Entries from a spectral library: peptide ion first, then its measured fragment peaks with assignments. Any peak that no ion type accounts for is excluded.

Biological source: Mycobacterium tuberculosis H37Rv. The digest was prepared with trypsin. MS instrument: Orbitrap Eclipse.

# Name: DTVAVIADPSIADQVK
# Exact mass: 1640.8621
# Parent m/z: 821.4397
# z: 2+
143.117, 6 = int. VA-CO / 147.113, 6 = y1 / 171.114, 6 = int. VA / 189.088, 4 = a2 / 199.071, 8 = b2-H2O / 201.123, 5 = int. TV
217.082, 10 = b2 / 254.150, 7 = int. TVA-H2O / 270.181, 6 = int. VAV / 272.159, 4 = int. TVA / 284.198, 5 = int. AVI / 298.140, 53 = b3-H2O
300.155, 4 = int. IAD / 316.151, 31 = b3 / 369.178, 9 = b4-H2O / 374.242, 6 = y3 / 387.188, 75 = b4 / 468.247, 11 = b5-H2O
484.242, 8 = int. PSIAD / 486.257, 29 = b5 / 489.268, 8 = y4 / 560.305, 17 = y5 / 599.340, 6 = b6 / 612.304, 4 = int. PSIADQ
673.387, 5 = y6 / 839.461, 5 = y8-H2O / 857.475, 100 = y8 / 972.502, 26 = y9 / 1043.540, 43 = y10 / 1156.623, 44 = y11
1255.694, 13 = y12 / 1326.718, 5 = y13 / 1327.727, 6 = y13 13C
END
Chance of being right: 0.99

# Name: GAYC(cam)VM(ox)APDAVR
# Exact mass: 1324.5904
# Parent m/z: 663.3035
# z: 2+
129.065, 10 = b2 / 133.043, 19 = imm. C(cam) / 136.076, 100 = imm. Y / 175.119, 64 = y1 / 274.188, 18 = y2 / 292.132, 15 = b3
345.226, 25 = y3 / 452.169, 13 = b4 / 557.310, 65 = y5 / 628.347, 60 = y6 / 711.385, 66 = y7-CH4SO / 775.386, 90 = y7
810.454, 35 = y8-CH4SO / 856.431, 17 = y8-H2O / 874.457, 52 = y8 / 1034.491, 38 = y9
END
Chance of being right: 0.99